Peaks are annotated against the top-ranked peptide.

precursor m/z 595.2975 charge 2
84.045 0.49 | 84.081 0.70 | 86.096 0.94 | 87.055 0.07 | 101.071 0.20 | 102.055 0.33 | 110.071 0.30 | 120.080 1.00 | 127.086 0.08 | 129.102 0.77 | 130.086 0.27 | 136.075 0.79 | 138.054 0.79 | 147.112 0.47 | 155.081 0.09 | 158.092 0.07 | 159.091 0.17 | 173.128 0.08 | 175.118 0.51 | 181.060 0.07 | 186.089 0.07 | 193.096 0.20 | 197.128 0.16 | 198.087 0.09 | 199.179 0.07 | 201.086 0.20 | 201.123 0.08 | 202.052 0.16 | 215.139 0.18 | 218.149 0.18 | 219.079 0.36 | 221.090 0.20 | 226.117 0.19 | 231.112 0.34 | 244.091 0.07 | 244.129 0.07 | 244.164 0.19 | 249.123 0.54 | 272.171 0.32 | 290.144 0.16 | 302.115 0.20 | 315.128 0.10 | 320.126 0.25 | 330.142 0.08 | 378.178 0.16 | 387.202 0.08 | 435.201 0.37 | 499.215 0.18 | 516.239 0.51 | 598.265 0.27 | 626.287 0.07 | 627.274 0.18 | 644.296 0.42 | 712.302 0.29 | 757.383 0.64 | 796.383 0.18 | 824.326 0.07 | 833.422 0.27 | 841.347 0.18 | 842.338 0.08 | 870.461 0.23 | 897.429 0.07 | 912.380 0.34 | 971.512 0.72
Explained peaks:
  175.12 y1
  290.14 y2
  516.24 y4
  644.30 y5
  757.38 y6
  870.46 y7
  971.51 y8
  219.08 b2
  320.13 b3
  158.09 y1-NH3
  499.22 y4-NH3
  626.29 y5-H2O
  627.27 y5-NH3
  155.08 b2-CH4SO
  302.12 b3-H2O
  84.05 E-H2O immonium
  86.10 L/I immonium
  101.07 Q immonium
  102.06 E immonium
Match: AM[Oxidation]TLIQPEDR
Est. probability: 99%
Monoisotopic mass: 1188.5809 Da
Precursor mass error: -0.4 ppm
Bond coverage: 7 of 9
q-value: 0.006
Order not fixed by the main ion series: A1-M2, P7-E8
Looks chimeric with: EFAENYGC[Carbamidomethyl]AK (2+, m/z 594.75): y1 147.11, y2 218.15, y3 378.18, y4 435.20, y5 598.27, y6 712.30, y7 841.35, y8 912.38

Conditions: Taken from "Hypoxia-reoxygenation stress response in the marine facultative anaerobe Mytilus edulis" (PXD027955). The origin of the sample is Mytilus edulis. Digestion: trypsin. Mass spectrometer: Q Exactive.